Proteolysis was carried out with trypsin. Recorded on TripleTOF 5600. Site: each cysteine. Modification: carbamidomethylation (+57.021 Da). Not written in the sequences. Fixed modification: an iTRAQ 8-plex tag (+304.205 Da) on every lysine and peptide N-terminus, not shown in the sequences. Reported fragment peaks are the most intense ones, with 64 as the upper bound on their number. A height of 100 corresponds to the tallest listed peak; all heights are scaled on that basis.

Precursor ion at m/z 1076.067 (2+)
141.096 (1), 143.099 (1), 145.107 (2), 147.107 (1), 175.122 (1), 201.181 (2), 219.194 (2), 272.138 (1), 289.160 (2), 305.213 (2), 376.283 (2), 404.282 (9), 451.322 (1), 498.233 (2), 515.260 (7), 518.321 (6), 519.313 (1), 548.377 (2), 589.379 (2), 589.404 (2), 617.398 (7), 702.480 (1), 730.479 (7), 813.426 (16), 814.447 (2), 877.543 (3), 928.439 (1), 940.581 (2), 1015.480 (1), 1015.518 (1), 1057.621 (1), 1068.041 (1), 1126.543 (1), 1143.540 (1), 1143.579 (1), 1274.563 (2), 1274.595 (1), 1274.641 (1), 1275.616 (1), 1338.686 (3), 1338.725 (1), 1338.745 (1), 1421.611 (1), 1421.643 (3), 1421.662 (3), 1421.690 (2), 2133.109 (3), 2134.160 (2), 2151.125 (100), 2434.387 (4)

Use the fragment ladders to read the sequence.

The precursor ion at m/z 1076.067 carries charge 2+, so its neutral mass is 2150.119 Da.

The y series is read from the C-terminus and starts from water plus a proton (19.018):
y1 175.122: +156.104 = R
y2 289.160: +114.038 = N
y4 515.260: +226.100 = possibly E + P
y? 813.426: +298.166 = a gap, not read here
y? 928.439: +115.013 = D
y? 1015.480: +87.041 = S
y? 1143.540: +128.060 = Q
y? 1274.595: +131.055 = M
y? 1421.643: +147.048 = F
Taking the last y ion from MH+ leaves 729.48 = a gap, not read here

Stepping through the b ions from the N-terminus, beginning from a proton (1.007):
b1 404.282: +403.275 = V with the terminal +304.21
b2 518.321: +114.039 = N
b3 617.398: +99.077 = V
b4 730.479: +113.081 = L/I
b5 877.543: +147.064 = F
b? 1338.686: +461.143 = a gap, not read here

What the steps support is VNVLFMQSD[298.166][226.100]NR; they leave the rest open. Mass does not tell L from I, so L stands for either.

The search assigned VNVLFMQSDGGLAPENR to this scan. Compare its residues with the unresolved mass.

GGLA weighs 298.164, for the gap of 298.166.
PE weighs 226.095, for the gap of 226.100.
The peptide's calculated mass is 2150.110 Da.

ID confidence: 0.99
Ion assignments:
2151.125,p+
813.426,y8+
404.282,b1+
730.479,b4+
617.398,b3+
515.260,y4+
518.321,b2+
877.543,b5+
1338.686,b9+
1421.643,y13+
305.213,tag ion
289.160,y2+
498.233,y4-NH3+
376.283,a1+
589.404,a3+
1015.480,y10+
1274.595,y12+
702.480,a4+
928.439,y9+
175.122,y1+
1143.540,y11+
272.138,y2-NH3+